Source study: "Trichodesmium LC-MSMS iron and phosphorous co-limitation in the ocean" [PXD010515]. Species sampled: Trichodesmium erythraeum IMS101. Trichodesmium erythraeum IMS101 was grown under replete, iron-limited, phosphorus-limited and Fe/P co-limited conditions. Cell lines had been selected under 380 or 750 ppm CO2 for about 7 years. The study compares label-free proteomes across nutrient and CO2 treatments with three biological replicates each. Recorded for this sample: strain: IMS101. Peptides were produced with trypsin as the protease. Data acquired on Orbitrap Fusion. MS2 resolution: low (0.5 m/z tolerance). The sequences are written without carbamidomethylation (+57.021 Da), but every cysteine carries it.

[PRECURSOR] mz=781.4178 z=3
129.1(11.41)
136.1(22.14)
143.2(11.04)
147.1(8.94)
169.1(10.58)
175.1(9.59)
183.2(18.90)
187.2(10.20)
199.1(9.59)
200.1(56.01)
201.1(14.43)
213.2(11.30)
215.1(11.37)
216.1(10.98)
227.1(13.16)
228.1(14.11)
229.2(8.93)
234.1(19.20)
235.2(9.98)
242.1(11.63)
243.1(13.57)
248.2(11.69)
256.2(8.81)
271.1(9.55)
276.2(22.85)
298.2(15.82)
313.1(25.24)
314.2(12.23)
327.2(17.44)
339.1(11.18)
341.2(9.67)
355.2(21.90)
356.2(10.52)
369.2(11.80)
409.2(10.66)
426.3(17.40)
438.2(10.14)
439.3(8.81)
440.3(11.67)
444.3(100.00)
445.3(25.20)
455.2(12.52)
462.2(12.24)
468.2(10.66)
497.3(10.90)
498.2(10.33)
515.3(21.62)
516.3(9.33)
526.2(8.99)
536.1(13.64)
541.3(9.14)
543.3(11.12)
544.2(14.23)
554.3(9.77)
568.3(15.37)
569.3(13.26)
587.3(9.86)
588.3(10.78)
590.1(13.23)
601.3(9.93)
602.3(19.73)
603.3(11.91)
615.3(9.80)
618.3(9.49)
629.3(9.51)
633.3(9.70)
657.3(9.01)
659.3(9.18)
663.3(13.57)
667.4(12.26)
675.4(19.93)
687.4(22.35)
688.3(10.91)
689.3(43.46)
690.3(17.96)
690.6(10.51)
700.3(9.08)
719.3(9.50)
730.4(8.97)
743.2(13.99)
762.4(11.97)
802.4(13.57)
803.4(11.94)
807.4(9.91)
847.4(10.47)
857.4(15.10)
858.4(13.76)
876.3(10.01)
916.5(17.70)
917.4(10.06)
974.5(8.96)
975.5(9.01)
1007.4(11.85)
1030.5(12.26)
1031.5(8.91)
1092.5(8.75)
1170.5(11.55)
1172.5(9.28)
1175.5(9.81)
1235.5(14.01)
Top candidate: AQLLAAVIEAQGM[+15.9949]NNLSSAPLSK, 99%
Calculated monoisotopic mass: 2341.2311 Da
Mass error: +0.2 ppm
Explained intensity: 34%
Cleavages seen: 15 of 22
Species: Trichodesmium erythraeum
Observed mass: 2341.232 Da
Stretches of unproven order: A1-Q2, I8-M13, P20-L21
Explained peaks:
444.3 y4
200.1 b2
689.3 y7
313.1 b3
445.3 y4 iso1
515.3 y5
602.3 y6
234.1 y2
690.3 y7 iso1
916.5 y9
426.3 b4
568.3 b6
802.4 y8
667.4 b7
1030.5 y10
129.1 y1-H2O
497.3 b5
409.2 b4-NH3
917.4 y9 iso1
516.3 y5 iso1
147.1 y1
1031.5 y10 iso1